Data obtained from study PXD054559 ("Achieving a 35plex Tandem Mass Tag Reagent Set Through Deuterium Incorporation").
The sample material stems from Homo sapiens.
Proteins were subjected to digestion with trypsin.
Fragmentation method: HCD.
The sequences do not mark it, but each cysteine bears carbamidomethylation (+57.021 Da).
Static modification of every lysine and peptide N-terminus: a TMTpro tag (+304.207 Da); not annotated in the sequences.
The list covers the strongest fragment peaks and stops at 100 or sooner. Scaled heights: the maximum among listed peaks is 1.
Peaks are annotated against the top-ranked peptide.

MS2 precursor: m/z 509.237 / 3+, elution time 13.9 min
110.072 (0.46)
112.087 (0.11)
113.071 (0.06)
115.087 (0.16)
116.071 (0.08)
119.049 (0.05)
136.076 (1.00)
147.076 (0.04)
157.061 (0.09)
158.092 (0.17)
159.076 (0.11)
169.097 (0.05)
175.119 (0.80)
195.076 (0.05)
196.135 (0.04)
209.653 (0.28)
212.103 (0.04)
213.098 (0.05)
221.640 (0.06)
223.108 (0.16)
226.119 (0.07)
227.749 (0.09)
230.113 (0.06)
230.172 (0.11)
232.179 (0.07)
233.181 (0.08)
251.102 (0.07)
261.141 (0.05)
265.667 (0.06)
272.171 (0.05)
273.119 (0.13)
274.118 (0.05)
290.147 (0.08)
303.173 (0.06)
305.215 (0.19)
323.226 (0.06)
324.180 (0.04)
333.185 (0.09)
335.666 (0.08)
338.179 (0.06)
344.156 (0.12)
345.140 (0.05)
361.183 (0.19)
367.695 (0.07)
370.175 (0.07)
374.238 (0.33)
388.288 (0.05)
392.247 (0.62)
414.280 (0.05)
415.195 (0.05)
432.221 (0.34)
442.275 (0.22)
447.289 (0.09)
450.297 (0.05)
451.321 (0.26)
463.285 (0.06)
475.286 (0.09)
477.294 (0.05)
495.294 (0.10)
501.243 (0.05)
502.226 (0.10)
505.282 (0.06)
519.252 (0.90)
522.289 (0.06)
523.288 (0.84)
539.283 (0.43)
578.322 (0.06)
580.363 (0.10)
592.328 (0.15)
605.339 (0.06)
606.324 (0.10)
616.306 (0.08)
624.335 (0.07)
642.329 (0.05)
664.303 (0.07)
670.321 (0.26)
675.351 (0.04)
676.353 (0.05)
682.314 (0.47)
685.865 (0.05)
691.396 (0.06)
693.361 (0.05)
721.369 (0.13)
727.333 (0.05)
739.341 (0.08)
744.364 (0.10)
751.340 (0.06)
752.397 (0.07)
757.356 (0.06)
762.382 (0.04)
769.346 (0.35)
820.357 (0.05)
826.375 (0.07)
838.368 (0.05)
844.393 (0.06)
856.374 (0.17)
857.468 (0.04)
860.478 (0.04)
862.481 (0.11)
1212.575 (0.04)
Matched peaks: 136.076 -> imm Y; 519.252 -> y5; 523.288 -> b2; 175.119 -> y1; 392.247 -> b1; 682.314 -> y6; 769.346 -> y7; 432.221 -> y4; 670.321 -> b3; 361.183 -> y3; 305.215 -> whole tag; 856.374 -> y8; 158.092 -> y1-NH3; 223.108 -> SY-CO internal; 273.119 -> y2-NH3; 344.156 -> y3-NH3; 159.076 -> SA internal; 112.087 -> imm R-NH3; 495.294 -> a2; 606.324 -> b3-CH4SO; 502.226 -> y5-NH3; 739.341 -> b4-H2O; 290.147 -> y2; 826.375 -> b5-H2O; 251.102 -> SY internal; 664.303 -> y6-H2O; 505.282 -> b2-H2O; 751.340 -> y7-H2O; 230.113 -> SAA internal; 844.393 -> b5; 757.356 -> b4; 345.140 -> SAAD internal; 642.329 -> a3; 838.368 -> y8-H2O; 501.243 -> y5-H2O; 693.361 -> b4-CH4SO; 415.195 -> y4-NH3; 212.103 -> SAA-H2O internal
Suggested sequence: SMM(+15.99)SSYSAADR
Probability: 0.80
Competing matches: SM(+15.99)MSSYSAADR [0.20]
Species: Homo sapiens | Observed mass: 1524.689 Da